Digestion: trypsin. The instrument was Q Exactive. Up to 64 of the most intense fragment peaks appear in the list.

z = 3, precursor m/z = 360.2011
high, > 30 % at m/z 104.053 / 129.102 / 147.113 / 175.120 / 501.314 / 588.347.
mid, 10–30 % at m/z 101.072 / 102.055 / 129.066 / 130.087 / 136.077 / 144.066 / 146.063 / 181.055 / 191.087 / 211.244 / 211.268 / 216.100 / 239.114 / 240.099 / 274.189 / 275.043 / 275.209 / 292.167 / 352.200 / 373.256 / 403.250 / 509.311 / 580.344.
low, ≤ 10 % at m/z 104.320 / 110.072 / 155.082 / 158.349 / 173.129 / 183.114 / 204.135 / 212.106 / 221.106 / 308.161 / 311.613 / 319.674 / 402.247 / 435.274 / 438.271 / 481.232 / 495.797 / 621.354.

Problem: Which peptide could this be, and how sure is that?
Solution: QQLEAAYKK
Reliability: 0.99

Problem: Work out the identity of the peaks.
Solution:
101.072: a1
102.055: imm. E
129.102: y1-H2O
130.087: y1-NH3
136.077: imm. Y
147.113: y1
239.114: b2-H2O
240.099: b2-NH3
275.209: y2
352.200: b3-H2O
438.271: y3
509.311: y4
580.344: y5